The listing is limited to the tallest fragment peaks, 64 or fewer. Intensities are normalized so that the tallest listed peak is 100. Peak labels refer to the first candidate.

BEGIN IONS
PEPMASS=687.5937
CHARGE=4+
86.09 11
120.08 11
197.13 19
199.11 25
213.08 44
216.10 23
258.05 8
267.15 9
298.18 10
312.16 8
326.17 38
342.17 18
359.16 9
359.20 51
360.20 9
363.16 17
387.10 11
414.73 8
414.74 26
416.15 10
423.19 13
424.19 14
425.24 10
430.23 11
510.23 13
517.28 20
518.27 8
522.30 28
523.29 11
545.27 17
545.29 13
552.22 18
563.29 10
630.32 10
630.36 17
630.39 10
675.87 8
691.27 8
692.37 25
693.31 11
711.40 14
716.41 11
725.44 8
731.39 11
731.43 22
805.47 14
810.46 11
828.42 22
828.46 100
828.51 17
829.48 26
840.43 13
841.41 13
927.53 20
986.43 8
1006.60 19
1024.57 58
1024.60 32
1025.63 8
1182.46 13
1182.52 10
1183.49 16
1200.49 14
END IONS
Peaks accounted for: y3 = 359.20; y4 = 430.23; y6 = 630.36; y7 = 731.39; y8 = 828.46; y8++ = 414.73; y9 = 927.53; y10 = 1024.57; b2 = 216.10; b3 = 363.16; b4 = 510.23; b11 = 1200.49; y3-NH3 = 342.17; y8-H2O = 810.46; b11-H2O = 1182.46; int. FFE = 424.19; immonium L/I = 86.09; immonium F = 120.08
Best match: SQFFEQGSSDSVVPDLPVPTISAPSR, 90%
Calculated mass: 2746.3450 Da
Explained intensity: 38%
From protein: LIM domain only protein 7 (LMO7, Q8WWI1)
Measured neutral mass: 2746.346 Da

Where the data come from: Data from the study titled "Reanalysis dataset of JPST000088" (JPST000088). Taxonomy: Homo sapiens. Raw data were re-searched with three search engines and a combined score under target-decoy FDR control. Runs are repeated analyses of the same fibroblast line, with no experimental groups. Digestion was done with trypsin. Analysis was carried out on TripleTOF 5600.